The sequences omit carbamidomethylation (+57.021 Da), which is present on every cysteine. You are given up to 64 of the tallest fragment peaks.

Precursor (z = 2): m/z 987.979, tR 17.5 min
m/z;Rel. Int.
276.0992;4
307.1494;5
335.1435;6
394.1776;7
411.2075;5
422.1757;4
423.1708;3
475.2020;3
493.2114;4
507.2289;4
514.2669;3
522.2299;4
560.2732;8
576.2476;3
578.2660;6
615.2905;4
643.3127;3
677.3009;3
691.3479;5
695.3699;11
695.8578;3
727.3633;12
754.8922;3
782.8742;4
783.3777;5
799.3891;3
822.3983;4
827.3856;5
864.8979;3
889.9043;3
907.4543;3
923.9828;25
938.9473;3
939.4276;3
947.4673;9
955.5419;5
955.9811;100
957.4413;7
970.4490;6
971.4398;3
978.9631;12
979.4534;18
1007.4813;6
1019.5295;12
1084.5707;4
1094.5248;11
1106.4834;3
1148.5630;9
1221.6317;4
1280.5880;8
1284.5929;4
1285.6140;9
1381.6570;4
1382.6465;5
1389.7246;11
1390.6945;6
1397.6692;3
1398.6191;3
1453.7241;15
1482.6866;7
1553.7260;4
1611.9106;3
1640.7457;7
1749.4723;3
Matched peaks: internal-GAM(+15.99) (276.0992) | b3 (394.1776) | y5 (507.2289) | y6-CH4SO (514.2669) | b4 (522.2299) | y6 (578.2660) | y13²⁺ (643.3127) | y7 (691.3479) | y15²⁺ (727.3633) | b16-H2O²⁺ (782.8742) | b16-NH3²⁺ (783.3777) | a7 (799.3891) | b7 (827.3856) | y17²⁺ (864.8979) | precursor-H2O²⁺ (978.9631) | precursor-NH3²⁺ (979.4534) | y11 (1019.5295) | y12-CH4SO (1084.5707) | y12 (1148.5630) | b12 (1284.5929) | y13 (1285.6140) | b13 (1397.6692) | y15 (1453.7241)
Candidates:
#1 VFM(+15.99)QPAHEGTGIIAGGAM(+15.99)R (almost certain, 99%)
Molecular formula: C84H135N25O26S2 | Calculated mass: 1973.9452 Da | Matched intensity: 32% | Bonds covered: 9 of 18 | Neutral mass: 1973.943 Da

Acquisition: Proteins were digested with trypsin. Run on Orbitrap Exploris 480, fragmented with HCD.